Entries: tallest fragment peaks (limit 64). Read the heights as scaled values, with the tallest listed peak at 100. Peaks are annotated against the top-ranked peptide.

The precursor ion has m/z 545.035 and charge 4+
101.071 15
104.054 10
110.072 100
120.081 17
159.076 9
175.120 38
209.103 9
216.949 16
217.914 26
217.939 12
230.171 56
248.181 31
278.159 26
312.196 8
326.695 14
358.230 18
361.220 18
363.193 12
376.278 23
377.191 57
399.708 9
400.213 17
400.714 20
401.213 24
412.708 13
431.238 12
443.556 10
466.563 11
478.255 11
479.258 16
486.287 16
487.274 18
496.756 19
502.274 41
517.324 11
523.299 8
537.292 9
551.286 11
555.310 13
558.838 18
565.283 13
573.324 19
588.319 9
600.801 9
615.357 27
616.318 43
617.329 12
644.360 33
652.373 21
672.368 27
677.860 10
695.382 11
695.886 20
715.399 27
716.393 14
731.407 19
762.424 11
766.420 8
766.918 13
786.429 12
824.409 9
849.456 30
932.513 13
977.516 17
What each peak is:
y1	175.12
y3	431.24
y4	502.27
y5	615.36
y6	762.42
y7	849.46
y8	977.52
b2	358.23
b3	487.27
b4	616.32
b5++	377.19
b6	824.41
b6++	412.71
b8++	496.76
b9++	565.28
b10++	600.80
b11+++	443.56
a4	588.32
HA internal	209.10
Q immonium	101.07
H immonium	110.07
F immonium	120.08
whole tag	230.17
Possible peptides:
1. [TMT6plex]-AGEEHAPAHAQSFLAQQR [firm]
Chemical formula: C91[13C]4H146N29[15N]O29 | Monoisotopic mass: 2176.0977 Da | From protein: Hook microtubule-tethering protein 2 (Hook2, A0ABK0LU36) | Measured neutral mass: 2176.111 Da
Likely also present: [TMT6plex]-QQSAAASADSK[TMT6plex]PVDVSR (4+), giving y3 361.22, b2 486.29, b3 573.32, b4 644.36, y6 672.37, b6 786.43

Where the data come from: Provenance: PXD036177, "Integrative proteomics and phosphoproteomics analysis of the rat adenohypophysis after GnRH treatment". The biological source of the sample is Rattus norvegicus. The sample: material: adenohypophysis; multiplexed conditions: negative control and GnRH (gonadorelin) treated. Protease used: trypsin. Tandem mass spectra were obtained on Q Exactive HF by means of HCD fragmentation.